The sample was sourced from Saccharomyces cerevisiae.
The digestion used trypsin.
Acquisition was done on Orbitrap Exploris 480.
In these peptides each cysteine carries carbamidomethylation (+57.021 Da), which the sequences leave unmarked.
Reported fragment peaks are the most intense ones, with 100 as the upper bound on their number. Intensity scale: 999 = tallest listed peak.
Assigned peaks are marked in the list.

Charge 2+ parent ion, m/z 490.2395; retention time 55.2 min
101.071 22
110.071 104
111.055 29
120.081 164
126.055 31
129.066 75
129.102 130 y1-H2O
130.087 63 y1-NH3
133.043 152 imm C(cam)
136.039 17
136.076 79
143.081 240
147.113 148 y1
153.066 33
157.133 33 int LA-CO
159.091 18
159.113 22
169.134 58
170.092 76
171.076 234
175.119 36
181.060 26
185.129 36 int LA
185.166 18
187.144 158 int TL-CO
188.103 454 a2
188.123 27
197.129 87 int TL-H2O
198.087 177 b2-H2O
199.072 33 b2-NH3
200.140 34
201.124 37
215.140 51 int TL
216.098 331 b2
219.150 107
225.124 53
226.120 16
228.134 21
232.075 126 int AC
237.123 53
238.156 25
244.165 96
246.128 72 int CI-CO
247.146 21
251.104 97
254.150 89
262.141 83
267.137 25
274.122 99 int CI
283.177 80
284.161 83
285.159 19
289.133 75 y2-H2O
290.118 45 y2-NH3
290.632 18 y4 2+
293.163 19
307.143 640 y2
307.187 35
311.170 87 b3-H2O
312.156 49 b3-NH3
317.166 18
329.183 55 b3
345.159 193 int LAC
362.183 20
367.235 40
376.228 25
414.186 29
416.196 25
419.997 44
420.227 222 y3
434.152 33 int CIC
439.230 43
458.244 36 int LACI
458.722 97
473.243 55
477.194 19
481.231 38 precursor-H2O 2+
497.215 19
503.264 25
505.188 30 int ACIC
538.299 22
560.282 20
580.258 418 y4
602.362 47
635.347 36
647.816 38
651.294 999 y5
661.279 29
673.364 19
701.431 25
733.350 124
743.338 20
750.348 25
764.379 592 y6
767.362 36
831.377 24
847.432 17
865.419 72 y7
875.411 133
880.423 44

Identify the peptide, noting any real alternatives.
NTLACICK, 99%